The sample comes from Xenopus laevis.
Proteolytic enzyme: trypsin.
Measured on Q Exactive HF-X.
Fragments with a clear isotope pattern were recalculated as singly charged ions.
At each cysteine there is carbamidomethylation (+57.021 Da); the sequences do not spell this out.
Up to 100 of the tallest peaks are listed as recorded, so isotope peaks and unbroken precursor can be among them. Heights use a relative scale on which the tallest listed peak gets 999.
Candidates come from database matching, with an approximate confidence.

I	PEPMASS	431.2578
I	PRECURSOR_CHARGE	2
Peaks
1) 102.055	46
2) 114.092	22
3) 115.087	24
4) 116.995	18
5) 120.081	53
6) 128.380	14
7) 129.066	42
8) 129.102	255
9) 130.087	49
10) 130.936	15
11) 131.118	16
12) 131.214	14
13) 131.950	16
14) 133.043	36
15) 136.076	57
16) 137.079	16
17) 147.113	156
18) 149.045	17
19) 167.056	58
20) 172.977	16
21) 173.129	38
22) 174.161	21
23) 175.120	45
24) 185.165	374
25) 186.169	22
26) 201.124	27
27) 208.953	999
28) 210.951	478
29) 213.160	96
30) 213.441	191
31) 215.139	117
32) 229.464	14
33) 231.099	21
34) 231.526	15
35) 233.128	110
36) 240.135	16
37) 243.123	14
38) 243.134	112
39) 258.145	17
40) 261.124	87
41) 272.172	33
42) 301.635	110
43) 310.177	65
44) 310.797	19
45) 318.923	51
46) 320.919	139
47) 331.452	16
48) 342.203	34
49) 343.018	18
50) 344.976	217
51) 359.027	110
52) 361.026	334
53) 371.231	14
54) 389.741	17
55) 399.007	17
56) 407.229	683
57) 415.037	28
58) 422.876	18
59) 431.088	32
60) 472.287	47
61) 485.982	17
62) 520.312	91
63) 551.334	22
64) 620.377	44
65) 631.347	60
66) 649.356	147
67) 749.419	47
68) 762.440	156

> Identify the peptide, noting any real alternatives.
VLELPYK
Probability correct: 0.99
Could also be: n/a

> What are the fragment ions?
147.113: y1+ | 310.177: y2+ | 407.229: y3+ | 520.312: y4+ | 649.356: y5+ | 762.440: y6+ | 213.160: b2+ | 342.203: b3+ | 129.102: y1-H2O+ | 130.087: y1-NH3+ | 631.347: y5-H2O+ | 185.165: a2+ | 102.055: E immonium | 136.076: Y immonium | 137.079: Y immonium M+1 | 186.169: a2+ M+1

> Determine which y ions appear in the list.
y1, y2, y3, y4, y5 and y6.

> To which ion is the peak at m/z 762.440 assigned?
The annotation at m/z 762.440 is y6+, which stands for the last 6 residues (LELPYK), charge 1+.